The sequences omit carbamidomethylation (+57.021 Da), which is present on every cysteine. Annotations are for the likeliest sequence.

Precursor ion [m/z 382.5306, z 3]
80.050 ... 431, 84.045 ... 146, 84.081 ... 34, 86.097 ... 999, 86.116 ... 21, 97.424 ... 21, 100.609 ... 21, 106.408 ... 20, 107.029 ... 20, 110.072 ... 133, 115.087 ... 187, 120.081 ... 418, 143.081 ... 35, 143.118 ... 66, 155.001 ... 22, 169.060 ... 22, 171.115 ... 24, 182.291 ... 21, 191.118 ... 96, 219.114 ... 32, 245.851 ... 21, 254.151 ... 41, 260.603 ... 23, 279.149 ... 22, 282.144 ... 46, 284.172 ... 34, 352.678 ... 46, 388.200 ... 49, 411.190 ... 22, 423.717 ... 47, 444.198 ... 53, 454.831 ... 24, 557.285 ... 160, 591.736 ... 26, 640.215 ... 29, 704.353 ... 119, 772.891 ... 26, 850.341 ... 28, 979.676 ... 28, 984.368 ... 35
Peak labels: 284.172 -> y2; 444.198 -> y3; 557.285 -> y4; 279.149 -> y4++; 704.353 -> y5; 352.678 -> y5++; 388.200 -> y6++; 423.717 -> y7++; 169.060 -> b2-H2O; 282.144 -> b3-H2O; 115.087 -> int. AA-CO; 143.081 -> int. AA; 191.118 -> int. AF-CO; 219.114 -> int. AF; 84.045 -> E-H2O immonium; 84.081 -> K-NH3 immonium; 86.097 -> L/I immonium; 110.072 -> H immonium; 120.081 -> F immonium
Proposed peptide: EGIAAFLCHK
Assignment confidence: very strong, 99%
Chemical formula: C51H80N14O14S
Error: +0.0 ppm
Matched intensity: 73%
Protein: Probable endonuclease 4 (nfo, A0A060HHG5)
Position in protein: 247-256
Organism: Nitrososphaera viennensis

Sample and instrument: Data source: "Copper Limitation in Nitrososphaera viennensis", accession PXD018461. The sample was taken from Nitrososphaera viennensis EN76. Conditions of this sample: strain: EN76; material: cells; treatment: copper limitation (TETA chelator); time: 13 days; extract: TRIzol protein extract. Peptides were produced with trypsin as the protease. What were the spectra measured on? Q Exactive Plus. The software merged each recognised isotope cluster into one peak at charge 1.